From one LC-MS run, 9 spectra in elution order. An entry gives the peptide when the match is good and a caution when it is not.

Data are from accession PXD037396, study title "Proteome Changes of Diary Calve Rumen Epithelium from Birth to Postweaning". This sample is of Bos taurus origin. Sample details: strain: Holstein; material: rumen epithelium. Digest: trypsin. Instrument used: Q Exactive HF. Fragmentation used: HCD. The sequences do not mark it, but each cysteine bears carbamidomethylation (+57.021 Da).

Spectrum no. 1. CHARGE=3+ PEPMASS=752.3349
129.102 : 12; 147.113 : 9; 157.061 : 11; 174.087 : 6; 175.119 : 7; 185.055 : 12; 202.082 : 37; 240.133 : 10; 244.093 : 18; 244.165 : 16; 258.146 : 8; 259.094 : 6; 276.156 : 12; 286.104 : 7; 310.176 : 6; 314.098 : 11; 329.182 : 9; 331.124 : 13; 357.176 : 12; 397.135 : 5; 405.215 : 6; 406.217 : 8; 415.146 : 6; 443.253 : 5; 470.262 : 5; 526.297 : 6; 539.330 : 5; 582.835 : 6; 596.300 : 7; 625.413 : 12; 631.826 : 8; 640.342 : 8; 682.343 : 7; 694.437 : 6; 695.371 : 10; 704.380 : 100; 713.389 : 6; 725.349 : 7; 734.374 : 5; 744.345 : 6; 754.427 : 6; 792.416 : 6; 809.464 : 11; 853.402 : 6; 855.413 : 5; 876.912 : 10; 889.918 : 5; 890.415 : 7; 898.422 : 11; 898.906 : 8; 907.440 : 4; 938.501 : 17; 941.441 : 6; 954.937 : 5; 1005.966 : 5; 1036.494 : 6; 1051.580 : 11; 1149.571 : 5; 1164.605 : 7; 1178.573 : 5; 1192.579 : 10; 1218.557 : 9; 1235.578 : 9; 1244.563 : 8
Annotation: {"202.082": "b2", "331.124": "b3", "129.102": "y1-H2O", "185.055": "b2-NH3", "276.156": "y2", "357.176": "int EVQ", "314.098": "b3-NH3", "898.422": "y15++", "1235.578": "y10", "147.113": "y1", "1218.557": "y10-NH3", "258.146": "y2-H2O", "682.343": "y11++", "890.415": "y15-NH3++ iso1", "596.300": "y4", "725.349": "y5", "853.402": "y6", "174.087": "a2", "1178.573": "y9", "889.918": "y15-NH3++"}
Leading candidate: SNEESSEEKGPEVQEYR[+0.9840]EK
Estimated probability: 90%
Alternatives: none

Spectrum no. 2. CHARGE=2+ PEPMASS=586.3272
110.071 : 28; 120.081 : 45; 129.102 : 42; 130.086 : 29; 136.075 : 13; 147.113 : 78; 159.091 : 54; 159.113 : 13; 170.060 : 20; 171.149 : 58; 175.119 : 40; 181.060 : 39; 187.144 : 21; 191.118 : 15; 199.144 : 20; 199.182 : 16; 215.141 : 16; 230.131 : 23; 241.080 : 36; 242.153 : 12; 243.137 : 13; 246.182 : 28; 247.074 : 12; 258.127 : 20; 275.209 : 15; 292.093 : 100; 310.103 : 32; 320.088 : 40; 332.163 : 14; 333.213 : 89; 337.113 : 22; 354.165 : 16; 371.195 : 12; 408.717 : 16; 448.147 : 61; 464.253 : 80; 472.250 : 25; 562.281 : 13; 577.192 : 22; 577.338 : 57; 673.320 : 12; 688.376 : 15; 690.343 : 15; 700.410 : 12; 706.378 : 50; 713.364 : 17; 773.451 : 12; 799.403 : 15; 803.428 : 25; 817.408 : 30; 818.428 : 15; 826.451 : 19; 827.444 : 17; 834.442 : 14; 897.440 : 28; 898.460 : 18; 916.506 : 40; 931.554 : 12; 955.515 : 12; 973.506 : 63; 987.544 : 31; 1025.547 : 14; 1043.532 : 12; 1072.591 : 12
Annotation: {"292.093": "int GPD[+21.9819]", "147.113": "y1", "973.506": "y8", "171.149": "a2", "120.081": "immonium F", "129.102": "y1-H2O", "130.086": "y1-NH3", "897.440": "b8", "199.144": "b2", "826.451": "y7", "713.364": "y6", "275.209": "y2", "1025.547": "b9", "1072.591": "y9", "955.515": "y8-H2O"}
Leading candidate: VVFIFGPDKK + a sodium ion in place of a proton (+21.982 Da) (site open)
Estimated probability: 90%
Alternatives: none

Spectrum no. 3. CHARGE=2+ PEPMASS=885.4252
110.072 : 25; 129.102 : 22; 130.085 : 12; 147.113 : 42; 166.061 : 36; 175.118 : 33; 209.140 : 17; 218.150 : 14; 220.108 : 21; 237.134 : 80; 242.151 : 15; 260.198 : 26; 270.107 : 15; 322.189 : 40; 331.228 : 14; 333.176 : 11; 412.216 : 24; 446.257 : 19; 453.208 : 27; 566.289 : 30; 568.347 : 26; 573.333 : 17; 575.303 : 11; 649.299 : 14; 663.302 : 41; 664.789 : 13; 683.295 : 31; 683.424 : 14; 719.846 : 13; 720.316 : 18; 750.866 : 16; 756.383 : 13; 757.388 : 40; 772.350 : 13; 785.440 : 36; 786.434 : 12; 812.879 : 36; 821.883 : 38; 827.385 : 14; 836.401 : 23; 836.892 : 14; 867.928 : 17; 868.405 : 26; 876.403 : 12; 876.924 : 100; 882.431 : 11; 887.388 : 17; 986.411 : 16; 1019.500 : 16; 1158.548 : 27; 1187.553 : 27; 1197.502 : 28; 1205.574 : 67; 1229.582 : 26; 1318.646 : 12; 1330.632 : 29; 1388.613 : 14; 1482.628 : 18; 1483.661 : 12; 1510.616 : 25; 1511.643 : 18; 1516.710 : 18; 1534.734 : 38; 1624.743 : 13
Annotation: {"147.113": "y1", "1330.632": "y12", "1197.502": "b12", "1158.548": "y10", "260.198": "y2", "1229.582": "y11", "1510.616": "b15", "129.102": "y1-H2O", "573.333": "y5", "750.866": "y14++", "270.107": "b3", "331.228": "y3", "876.403": "prec-H2O++", "130.085": "y1-NH3"}
Leading candidate: GPDGLTAFEATDNQAIK, carrying a sodium ion in place of a proton (+21.982 Da) at an undetermined site
Estimated probability: 90%
Alternatives: none

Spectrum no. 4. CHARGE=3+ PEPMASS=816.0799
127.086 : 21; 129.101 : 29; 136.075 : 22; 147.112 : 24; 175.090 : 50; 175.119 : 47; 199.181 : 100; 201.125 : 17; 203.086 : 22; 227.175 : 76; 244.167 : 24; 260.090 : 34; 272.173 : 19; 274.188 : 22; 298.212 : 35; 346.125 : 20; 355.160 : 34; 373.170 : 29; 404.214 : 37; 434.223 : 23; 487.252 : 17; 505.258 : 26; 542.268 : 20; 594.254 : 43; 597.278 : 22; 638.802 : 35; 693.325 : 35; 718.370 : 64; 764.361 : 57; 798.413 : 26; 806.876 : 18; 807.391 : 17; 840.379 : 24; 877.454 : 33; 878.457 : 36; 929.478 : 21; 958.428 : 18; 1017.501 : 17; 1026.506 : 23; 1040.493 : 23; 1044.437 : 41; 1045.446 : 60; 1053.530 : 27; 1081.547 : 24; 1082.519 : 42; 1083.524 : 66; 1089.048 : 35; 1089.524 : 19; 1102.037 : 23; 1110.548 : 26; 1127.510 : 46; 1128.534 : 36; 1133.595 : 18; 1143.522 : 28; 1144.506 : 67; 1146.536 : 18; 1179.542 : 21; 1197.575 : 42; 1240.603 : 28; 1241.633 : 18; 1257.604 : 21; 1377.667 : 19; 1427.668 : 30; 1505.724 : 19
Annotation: {"199.181": "a2", "227.175": "b2", "175.119": "y1", "1127.510": "y9", "298.212": "b3", "1240.603": "y10", "840.379": "y6", "434.223": "y3", "1040.493": "y8", "136.075": "immonium Y", "597.278": "y4", "1505.724": "y12", "1377.667": "y11"}
Leading candidate: LLAASQ[+0.9840]ARQQHLSSLQDYMQR via the M+1 peak
Estimated probability: 30%
Alternatives: LLAASQARQ[+0.9840]QHLSSLQDYMQR via the M+1 peak [20%]; LLAASQARQQHLSSLQDYMQR via the M+2 peak [20%]; LLAASQARQQ[+0.9840]HLSSLQDYMQR via the M+1 peak [20%]
Deamidation and a 13C precursor both add about 1 Da.

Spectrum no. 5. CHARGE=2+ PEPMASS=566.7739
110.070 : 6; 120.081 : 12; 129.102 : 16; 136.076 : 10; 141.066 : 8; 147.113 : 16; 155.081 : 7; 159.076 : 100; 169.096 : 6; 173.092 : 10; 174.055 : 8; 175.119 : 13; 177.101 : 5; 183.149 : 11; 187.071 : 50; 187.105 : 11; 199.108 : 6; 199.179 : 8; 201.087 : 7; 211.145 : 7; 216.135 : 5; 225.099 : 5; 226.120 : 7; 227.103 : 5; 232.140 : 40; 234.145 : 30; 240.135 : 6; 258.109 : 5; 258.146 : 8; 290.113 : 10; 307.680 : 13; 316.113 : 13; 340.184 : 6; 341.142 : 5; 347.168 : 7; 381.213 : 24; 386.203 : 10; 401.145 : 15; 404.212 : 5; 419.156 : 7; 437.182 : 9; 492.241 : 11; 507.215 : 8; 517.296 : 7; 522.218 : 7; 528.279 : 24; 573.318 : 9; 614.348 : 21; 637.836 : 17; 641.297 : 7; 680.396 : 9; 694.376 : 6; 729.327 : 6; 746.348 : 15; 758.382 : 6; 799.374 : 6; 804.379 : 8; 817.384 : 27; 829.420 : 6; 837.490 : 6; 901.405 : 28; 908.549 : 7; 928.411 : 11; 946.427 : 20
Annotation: {"232.140": "y2", "901.405": "b7", "175.119": "y1", "120.081": "immonium F", "492.241": "b4", "199.179": "a2", "347.168": "y3", "641.297": "y5"}
Leading candidate: LLQDFFDGR, carrying a sodium ion in place of a proton (+21.982 Da) at an undetermined site
Estimated probability: 90%
Alternatives: none

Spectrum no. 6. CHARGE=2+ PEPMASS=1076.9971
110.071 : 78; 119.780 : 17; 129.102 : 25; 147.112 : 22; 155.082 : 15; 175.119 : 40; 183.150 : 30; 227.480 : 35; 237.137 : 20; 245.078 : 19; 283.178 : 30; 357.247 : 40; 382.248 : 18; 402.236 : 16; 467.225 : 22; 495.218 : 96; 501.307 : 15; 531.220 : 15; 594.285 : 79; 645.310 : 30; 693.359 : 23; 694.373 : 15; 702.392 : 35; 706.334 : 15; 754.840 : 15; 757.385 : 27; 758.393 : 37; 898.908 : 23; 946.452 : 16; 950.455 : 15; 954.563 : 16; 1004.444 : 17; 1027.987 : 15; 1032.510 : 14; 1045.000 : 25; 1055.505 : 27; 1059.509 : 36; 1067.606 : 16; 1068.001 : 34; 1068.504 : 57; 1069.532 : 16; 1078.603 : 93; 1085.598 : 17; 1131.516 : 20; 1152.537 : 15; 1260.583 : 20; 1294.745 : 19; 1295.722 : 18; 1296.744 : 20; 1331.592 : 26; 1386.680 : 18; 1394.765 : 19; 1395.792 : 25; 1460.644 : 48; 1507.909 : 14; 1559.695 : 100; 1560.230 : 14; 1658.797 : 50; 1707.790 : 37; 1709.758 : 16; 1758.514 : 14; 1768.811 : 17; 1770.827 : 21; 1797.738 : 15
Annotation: {"1559.695": "y14", "495.218": "b4", "594.285": "b5", "110.071": "immonium H", "1068.504": "prec-H2O++ iso1", "1658.797": "y15", "1460.644": "y13", "357.247": "y3", "1068.001": "prec-H2O++", "1331.592": "y12", "129.102": "y1-H2O", "693.359": "b6", "467.225": "a4", "147.112": "y1", "1131.516": "y10", "245.078": "b2", "946.452": "y17-NH3++", "501.307": "y5"}
Leading candidate: DELHVVEAEAMNYEGSPIK and a sodium ion in place of a proton (+21.982 Da), position not fixed by the fragments
Estimated probability: 90%
Alternatives: none

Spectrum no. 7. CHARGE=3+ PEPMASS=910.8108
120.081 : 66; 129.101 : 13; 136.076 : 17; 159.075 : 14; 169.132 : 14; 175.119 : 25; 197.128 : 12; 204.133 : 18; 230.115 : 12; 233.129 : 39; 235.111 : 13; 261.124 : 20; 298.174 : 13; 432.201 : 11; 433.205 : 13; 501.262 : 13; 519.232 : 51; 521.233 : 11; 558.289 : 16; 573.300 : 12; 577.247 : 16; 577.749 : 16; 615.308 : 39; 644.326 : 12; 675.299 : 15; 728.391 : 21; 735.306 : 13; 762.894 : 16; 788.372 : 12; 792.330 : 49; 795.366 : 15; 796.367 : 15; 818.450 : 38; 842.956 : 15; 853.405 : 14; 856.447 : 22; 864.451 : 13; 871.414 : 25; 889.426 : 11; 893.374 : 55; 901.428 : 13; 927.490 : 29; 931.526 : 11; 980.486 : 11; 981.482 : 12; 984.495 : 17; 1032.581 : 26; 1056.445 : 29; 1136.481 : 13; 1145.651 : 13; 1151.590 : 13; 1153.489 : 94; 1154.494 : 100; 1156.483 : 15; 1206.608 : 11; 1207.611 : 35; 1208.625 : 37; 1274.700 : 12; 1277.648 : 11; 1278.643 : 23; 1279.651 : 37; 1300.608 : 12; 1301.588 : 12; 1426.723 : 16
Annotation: {"120.081": "immonium F", "615.308": "y7", "927.490": "y10", "871.414": "b9-H2O", "856.447": "y9", "728.391": "y8", "204.133": "y2", "984.495": "b10-H2O", "558.289": "y6", "675.299": "b7", "159.075": "b2", "298.174": "int PVT", "129.101": "y1-H2O", "864.451": "y17++", "501.262": "y5", "788.372": "b8", "889.426": "b9", "1277.648": "y25-NH3++"}
Leading candidate: SATQSAEITIPVTFQ[+0.9840]ARAQLGGPEAGK via the M+1 peak
Estimated probability: 75%
Alternatives: SATQSAEITIPVTFQARAQLGGPEAGK via the M+2 peak [10%]; SATQSAEITIPVTFQARAQ[+0.9840]LGGPEAGK via the M+1 peak [5%]
Deamidation and a 13C precursor both add about 1 Da.

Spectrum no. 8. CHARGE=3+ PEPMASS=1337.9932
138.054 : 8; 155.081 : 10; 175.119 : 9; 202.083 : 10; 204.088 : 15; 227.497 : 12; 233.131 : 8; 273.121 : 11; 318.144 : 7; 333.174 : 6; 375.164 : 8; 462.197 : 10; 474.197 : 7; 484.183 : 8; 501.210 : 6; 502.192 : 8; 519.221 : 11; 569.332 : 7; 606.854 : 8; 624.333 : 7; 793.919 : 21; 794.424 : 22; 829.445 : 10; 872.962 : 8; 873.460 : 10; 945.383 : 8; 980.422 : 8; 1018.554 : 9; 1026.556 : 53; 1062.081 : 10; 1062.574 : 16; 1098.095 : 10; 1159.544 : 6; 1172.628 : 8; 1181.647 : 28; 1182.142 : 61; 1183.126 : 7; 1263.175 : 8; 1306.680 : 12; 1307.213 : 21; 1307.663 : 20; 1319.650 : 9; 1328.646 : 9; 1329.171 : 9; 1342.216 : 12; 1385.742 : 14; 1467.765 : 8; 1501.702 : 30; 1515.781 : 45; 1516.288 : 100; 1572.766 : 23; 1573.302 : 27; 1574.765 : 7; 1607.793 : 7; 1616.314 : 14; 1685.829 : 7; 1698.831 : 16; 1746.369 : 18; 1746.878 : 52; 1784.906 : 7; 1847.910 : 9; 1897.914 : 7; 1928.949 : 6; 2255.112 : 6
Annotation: {"1516.288": "y28++ iso1", "1182.142": "y22++ iso1", "1026.556": "y18++", "1746.878": "y32++ iso1", "1515.781": "y28++", "1181.647": "y22++", "794.424": "y13++ iso1", "793.919": "y13++", "1746.369": "y32++", "1062.574": "y19++ iso1", "1616.314": "y30++", "1385.742": "y26++", "1342.216": "y25++", "1306.680": "y24++", "519.221": "b5", "155.081": "b2", "462.197": "int PYSN", "829.445": "y14++", "1062.081": "y19++", "873.460": "y15++ iso1", "175.119": "y1", "1172.628": "y22-H2O++", "1263.175": "y23++", "502.192": "b5-NH3", "872.962": "y15++", "606.854": "y10++", "375.164": "int NPY", "980.422": "b9", "1607.793": "y30-NH3++", "318.144": "b3", "501.210": "b5-H2O"}
Leading candidate: GPYSNPYSNPYSASYPAAAPPLSAPNYPTISRPLICR via the M+2 peak
Estimated probability: 85%
Alternatives: GPYSNPYSN[+0.9840]PYSASYPAAAPPLSAPNYPTISRPLICR via the M+1 peak [5%]
Deamidation and a 13C precursor both add about 1 Da.

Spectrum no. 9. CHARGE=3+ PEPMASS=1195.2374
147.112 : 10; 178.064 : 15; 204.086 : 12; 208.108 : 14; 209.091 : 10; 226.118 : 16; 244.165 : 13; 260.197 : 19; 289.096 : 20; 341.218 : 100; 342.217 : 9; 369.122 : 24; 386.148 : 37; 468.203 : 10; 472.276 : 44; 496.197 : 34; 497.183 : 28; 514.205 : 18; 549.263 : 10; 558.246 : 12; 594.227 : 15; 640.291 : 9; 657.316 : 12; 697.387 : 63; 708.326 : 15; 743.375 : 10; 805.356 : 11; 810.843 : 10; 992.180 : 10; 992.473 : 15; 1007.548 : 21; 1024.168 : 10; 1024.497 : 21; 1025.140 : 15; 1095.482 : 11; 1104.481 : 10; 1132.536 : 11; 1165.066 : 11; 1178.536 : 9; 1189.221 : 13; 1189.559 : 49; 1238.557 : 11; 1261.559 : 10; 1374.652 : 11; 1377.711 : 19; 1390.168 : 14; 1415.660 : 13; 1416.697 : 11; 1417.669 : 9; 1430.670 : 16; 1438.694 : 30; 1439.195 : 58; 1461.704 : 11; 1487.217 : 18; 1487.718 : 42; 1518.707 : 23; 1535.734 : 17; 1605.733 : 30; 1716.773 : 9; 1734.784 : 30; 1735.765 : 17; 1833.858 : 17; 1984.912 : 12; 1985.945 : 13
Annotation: {"697.387": "y6", "1439.195": "y25++ iso1", "1189.559": "prec-NH3+++", "472.276": "y4", "1487.718": "y26++ iso1", "386.148": "b3", "496.197": "b4-H2O", "1734.784": "b15", "1438.694": "y25++", "497.183": "b4-NH3", "369.122": "b3-NH3", "1007.548": "y9", "289.096": "int CQ", "1377.711": "y12", "260.197": "y2", "514.205": "b4", "1487.217": "y26++", "1535.734": "y27++", "226.118": "b2", "594.227": "b5-NH3", "1390.168": "y24++", "208.108": "b2-H2O", "1189.221": "prec-H2O+++", "805.356": "b7", "209.091": "b2-NH3", "147.112": "y1", "1716.773": "b15-H2O"}
Leading candidate: QPCQPPPPPQEPFVPITEEPCLPNVPQPDIK with a potassium ion in place of a proton (+37.956 Da) (unlocalised)
Estimated probability: 40%
Alternatives: something else [60%]